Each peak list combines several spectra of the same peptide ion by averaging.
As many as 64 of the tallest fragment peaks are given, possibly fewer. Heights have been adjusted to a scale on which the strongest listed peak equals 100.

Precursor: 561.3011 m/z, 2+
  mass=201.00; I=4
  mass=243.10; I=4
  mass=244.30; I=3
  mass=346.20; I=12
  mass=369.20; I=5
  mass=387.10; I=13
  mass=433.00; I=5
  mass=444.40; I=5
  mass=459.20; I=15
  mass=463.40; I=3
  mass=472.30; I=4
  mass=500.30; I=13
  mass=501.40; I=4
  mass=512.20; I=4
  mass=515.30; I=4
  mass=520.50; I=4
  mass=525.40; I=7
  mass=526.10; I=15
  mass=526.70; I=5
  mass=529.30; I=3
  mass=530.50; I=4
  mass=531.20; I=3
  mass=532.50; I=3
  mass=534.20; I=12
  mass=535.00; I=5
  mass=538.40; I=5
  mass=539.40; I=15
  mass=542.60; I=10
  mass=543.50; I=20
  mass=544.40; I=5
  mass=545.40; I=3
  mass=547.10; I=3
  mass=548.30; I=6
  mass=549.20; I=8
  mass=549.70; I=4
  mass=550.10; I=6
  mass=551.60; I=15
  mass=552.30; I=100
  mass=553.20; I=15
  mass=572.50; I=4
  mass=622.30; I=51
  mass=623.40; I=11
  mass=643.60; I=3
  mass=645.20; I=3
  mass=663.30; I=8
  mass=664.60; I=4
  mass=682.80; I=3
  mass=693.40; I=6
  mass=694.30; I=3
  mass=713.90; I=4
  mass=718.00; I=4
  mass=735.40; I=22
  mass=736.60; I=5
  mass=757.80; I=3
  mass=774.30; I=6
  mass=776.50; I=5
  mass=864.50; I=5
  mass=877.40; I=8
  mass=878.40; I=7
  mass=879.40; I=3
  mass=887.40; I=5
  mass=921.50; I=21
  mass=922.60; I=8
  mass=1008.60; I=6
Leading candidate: ISGEIYINGR, 99%
Formula: C49H80N14O16; Backbone bonds with an ion: 6 of 9; From protein: ATP-binding cassette transporter abc4 (abc4, Q9P7V2); Protein positions: 1266-1275
What each peak is: y3 = 346.20; y4 = 459.20; y5 = 622.30; y6 = 735.40; y7 = 864.50; y8 = 921.50; b4 = 387.10; b5 = 500.30; b6 = 663.30; b7 = 776.50; b4-H2O = 369.20; a5 = 472.30; p-H2O(2+) = 552.30; b5 isotope = 501.40; y5 isotope = 623.40; y6 isotope = 736.60; y8 isotope = 922.60

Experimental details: Sample organism: Schizosaccharomyces pombe. The fragmentation method was CID. MS2 resolution: low (0.5 m/z tolerance).